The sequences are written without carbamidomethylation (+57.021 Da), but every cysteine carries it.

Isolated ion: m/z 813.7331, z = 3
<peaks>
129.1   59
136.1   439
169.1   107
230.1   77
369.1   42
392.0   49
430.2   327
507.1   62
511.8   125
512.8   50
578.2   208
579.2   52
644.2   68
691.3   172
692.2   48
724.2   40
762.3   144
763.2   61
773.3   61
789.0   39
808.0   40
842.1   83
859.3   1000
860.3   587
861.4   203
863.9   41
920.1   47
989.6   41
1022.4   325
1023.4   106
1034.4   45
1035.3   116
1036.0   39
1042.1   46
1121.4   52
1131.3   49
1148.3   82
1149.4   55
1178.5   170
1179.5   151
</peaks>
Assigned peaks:
immonium Y 136.1
b2+ 230.1
y8++ 430.2
y4+ 507.1
y9++ 511.8
y5+ 578.2
y5+ isotope 579.2
b6+ 644.2
y6+ 691.3
y6+ isotope 692.2
y7+ 762.3
y7+ isotope 763.2
b7+ 773.3
y8+ 859.3
y8+ isotope 860.3
y9+ 1022.4
y9+ isotope 1023.4
b9+ 1035.3
b10-NH3+ 1131.3
b10+ 1148.3
b10+ isotope 1149.4
y11+ 1178.5
y11+ isotope 1179.5
Likeliest peptide: NDEDGLEFDLIGVYPAIANAFR
ID confidence: 99%
Intensity explained: 81%
Backbone bonds with an ion: 12 of 21
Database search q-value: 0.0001
Protein: DNA-directed RNA polymerases I and III subunit RPAC1 (Polr1C, Q9VMX3)
Position in protein: 48-69
Observed mass: 2438.177 Da
Order taken from the database: N1-D2, E3-L6, F8-D9, G12-V13, N19-R22

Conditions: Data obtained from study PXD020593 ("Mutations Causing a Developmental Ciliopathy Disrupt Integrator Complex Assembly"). The study covers Drosophila melanogaster and Homo sapiens. Enzyme: trypsin. Note that the instrument was Orbitrap Fusion. MS2 resolution: low (0.5 m/z tolerance).